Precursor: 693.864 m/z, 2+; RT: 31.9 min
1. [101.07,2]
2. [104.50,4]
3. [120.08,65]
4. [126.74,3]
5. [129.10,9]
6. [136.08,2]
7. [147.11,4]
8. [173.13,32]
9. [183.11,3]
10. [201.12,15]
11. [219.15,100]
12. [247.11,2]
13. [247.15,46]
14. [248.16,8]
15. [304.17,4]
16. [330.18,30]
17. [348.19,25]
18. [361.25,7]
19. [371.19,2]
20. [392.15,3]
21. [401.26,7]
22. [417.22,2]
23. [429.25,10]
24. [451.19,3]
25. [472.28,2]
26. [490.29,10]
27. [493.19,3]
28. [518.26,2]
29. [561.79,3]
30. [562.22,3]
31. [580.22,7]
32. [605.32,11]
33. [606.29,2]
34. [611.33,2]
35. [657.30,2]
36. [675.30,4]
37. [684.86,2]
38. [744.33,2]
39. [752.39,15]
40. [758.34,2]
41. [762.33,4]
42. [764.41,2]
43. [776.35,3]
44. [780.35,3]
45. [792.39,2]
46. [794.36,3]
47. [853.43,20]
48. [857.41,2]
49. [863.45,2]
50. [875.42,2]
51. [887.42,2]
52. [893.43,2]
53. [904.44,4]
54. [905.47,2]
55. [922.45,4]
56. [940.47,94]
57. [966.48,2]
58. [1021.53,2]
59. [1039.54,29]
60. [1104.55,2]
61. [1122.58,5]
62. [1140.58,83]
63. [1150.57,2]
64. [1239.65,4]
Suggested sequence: FVTVSTFDEITK
Confidence in the match: 99%
Not ruled out: none
PTMs: none; Monoisotopic mass: 1385.7078 Da; Explained intensity: 88%; Cleavages seen: 11 of 11; Order not shown by the fragments: none
Marked peaks:
y1	147.11
y2	248.16
y3	361.25
y4	490.29
y5	605.32
y6	752.39
y7	853.43
y8	940.47
y9	1039.54
y10	1140.58
y11	1239.65
b2	247.15
b3	348.19
y1-H2O	129.10
y4-H2O	472.28
y8-H2O	922.45
y9-H2O	1021.53
y10-H2O	1122.58
y10-H2O^2	561.79
b3-H2O	330.18
b4-H2O	429.25
b7-H2O	764.41
a2	219.15
prec-H2O^2	684.86
internal VT-CO	173.13
internal VT-H2O	183.11
internal VT	201.12
internal FDE	392.15
internal STFD	451.19
internal TFDE	493.19
imm. F	120.08

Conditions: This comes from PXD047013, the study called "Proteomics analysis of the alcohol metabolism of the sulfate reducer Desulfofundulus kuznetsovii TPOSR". Sample species: Desulfofundulus sp. TPOSR. Recorded for this sample: strain: TPOSR (DSM 110707); genome: GCF_011393055.1; material: cells; treatment: lactate (20 mM) as electron donor; time: mid-exponential phase. Digestion protease: trypsin. Measured on Orbitrap Exploris 480 (HCD).